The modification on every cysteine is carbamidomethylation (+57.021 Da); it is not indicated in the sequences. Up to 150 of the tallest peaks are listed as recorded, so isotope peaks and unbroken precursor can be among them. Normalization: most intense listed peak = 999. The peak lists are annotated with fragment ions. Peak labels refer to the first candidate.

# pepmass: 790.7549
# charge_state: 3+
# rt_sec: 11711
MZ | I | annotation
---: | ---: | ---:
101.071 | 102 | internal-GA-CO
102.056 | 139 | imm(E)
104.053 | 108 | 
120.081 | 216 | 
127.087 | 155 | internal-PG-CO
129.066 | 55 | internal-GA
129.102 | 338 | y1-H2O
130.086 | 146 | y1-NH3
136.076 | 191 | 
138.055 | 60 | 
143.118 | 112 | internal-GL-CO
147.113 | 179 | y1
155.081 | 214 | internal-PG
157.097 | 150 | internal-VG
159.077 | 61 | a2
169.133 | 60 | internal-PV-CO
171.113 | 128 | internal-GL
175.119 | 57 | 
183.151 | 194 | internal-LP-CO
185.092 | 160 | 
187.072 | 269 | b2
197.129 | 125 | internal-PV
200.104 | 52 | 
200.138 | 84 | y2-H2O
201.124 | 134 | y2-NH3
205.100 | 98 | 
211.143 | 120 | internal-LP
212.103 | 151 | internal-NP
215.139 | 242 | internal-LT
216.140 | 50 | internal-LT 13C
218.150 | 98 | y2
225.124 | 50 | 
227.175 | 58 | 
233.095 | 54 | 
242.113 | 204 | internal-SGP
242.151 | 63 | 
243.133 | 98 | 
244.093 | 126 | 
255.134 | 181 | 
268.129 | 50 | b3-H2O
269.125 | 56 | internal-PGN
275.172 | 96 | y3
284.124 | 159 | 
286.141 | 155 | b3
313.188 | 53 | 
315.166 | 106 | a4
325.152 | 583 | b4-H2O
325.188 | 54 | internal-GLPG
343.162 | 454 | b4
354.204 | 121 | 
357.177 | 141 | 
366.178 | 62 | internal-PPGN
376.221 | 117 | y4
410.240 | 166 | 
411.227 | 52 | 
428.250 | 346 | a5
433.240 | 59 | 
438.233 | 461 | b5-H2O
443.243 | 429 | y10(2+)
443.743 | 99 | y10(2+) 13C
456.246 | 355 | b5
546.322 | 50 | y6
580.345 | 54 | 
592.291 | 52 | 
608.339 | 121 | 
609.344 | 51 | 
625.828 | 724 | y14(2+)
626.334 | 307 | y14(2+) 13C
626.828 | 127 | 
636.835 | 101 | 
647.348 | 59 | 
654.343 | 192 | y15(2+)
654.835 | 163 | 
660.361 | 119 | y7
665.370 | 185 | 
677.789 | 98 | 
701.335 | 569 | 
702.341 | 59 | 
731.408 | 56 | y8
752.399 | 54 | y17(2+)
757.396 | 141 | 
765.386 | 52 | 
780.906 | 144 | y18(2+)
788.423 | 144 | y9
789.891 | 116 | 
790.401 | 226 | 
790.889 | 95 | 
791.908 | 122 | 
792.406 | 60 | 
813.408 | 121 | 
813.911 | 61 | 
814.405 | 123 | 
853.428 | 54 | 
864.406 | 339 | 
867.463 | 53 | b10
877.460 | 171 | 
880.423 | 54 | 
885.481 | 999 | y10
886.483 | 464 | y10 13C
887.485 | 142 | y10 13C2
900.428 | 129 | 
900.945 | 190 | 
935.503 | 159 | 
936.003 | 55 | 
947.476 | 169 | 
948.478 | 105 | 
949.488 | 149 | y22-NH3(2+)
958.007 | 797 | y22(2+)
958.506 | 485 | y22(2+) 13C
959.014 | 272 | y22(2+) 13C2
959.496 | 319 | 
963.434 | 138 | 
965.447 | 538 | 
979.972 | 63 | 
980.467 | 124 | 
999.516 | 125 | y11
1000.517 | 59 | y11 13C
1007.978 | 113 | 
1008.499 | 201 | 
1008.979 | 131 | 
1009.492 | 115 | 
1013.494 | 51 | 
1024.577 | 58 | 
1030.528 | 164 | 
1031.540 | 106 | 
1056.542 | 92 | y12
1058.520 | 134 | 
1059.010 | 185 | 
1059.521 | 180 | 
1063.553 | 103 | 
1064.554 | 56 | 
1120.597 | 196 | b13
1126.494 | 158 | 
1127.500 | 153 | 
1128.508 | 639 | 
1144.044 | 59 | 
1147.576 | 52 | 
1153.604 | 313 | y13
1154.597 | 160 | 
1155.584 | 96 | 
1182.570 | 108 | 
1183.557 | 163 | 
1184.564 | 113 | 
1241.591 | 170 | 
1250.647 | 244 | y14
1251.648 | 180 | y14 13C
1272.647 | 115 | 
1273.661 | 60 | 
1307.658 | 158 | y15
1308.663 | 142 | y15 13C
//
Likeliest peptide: GEVGLPGLSGPVGPPGNPGANGLTGAK
P(correct): 0.98
Could also be: -
Mods: none; Elemental formula: C103H168N30O34; Calculated mass: 2369.2339 Da; Intensity explained: 55%; Backbone bonds with an ion: 20 of 26; Organism: Homo sapiens; Observed mass: 2369.243 Da

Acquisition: Organism(s): Homo sapiens. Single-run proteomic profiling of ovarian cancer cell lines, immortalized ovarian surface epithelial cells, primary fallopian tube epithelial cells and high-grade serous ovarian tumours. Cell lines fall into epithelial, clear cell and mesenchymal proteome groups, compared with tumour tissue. Sample details: material: cell line; strain: IOSE7675. The proteins underwent trypsin digestion. Fragmentation method: HCD.